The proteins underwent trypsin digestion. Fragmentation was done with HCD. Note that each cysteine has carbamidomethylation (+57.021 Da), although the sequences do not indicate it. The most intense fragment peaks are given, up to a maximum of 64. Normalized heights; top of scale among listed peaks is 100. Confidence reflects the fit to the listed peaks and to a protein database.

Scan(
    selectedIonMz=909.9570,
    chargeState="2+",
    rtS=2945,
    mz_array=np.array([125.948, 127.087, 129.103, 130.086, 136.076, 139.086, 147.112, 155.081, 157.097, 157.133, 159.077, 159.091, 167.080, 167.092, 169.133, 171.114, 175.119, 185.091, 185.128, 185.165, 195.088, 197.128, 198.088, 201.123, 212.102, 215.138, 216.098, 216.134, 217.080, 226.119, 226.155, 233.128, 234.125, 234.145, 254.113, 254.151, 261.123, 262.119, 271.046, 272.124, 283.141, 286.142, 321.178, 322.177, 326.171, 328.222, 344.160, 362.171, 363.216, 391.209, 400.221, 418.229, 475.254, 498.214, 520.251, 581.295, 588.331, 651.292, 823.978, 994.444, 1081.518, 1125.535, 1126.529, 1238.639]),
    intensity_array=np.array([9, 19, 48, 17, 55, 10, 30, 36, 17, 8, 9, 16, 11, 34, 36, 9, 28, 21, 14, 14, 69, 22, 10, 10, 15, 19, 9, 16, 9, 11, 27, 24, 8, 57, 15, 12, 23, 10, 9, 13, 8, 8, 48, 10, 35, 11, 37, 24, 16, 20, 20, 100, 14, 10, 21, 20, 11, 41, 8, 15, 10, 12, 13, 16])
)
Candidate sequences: {"HGPVEMPYTLLYPSSK": "99%"}
Modified residues: none | Elemental formula: C84H127N19O24S | Matched intensity: 77% | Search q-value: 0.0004 | Neutral mass: 1817.899 Da | Residues whose order the peaks leave open: H1-G2, P3-V4, P7-L10
Annotation: internal-GP-28 = 127.087, y1-18 = 129.103, y1-17 = 130.086, Imm-Y = 136.076, y1 = 147.112, internal-GP = 155.081, internal-PS-28 = 157.097, internal-PS-18 = 167.080, a2 = 167.092, internal-PV-28 = 169.133, internal-PS = 185.091, b2 = 195.088, internal-PV = 197.128, internal-TL = 215.138, y2-18 = 216.134, internal-PY-28 = 233.128, y2 = 234.145, internal-PSS-18 = 254.113, internal-GPV = 254.151, internal-PY = 261.123, internal-PSS = 272.124, y3 = 321.178, internal-PVE = 326.171, internal-TLL = 328.222, internal-PYT-18 = 344.160, internal-PYT = 362.171, a4 = 363.216, b4 = 391.209, y4-18 = 400.221, y4 = 418.229, internal-PYTL = 475.254, b5 = 520.251, y5 = 581.295, b6 = 651.292, b9-18 = 994.444, b10 = 1125.535, b10 isotope = 1126.529